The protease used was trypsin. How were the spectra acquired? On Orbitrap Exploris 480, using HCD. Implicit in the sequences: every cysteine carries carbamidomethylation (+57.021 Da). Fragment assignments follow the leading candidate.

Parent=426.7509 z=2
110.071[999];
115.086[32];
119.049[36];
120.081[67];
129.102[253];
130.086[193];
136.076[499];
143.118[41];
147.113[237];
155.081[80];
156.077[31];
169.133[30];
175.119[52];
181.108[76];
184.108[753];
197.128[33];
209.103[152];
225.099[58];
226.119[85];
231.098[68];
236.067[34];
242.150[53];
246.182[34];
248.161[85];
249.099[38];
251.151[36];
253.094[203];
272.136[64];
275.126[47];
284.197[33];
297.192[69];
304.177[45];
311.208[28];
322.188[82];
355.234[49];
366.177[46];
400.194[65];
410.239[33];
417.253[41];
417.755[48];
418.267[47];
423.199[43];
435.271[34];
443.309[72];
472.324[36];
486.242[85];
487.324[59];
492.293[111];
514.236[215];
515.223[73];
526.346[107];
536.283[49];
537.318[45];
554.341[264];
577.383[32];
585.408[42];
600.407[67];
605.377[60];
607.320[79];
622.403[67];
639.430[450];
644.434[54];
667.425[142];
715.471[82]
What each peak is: 147.113 -> y1 +K, 246.182 -> y2 +V, 487.324 -> y5 +GIA, 600.407 -> y6 +I, 253.094 -> b2 +DH, 366.177 -> b3 +I, 423.199 -> b4 +G, 536.283 -> b5 +I, 607.320 -> b6 +A, 129.102 -> y1-H2O, 130.086 -> y1-NH3, 225.099 -> a2, 242.150 -> internal-GIA, 284.197 -> internal-IGI, 355.234 -> internal-IGIA, 110.071 -> imm H
Peptide call: DHIGIAVK, high
Modified residues: none
Molecular formula: C38H65N11O11
Calculated monoisotopic mass: 851.4865 Da
Error: +0.9 ppm
Bonds covered: 6 of 7
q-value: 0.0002
Precursor neutral mass: 851.487 Da
Peptide ends: one end was not made by the enzyme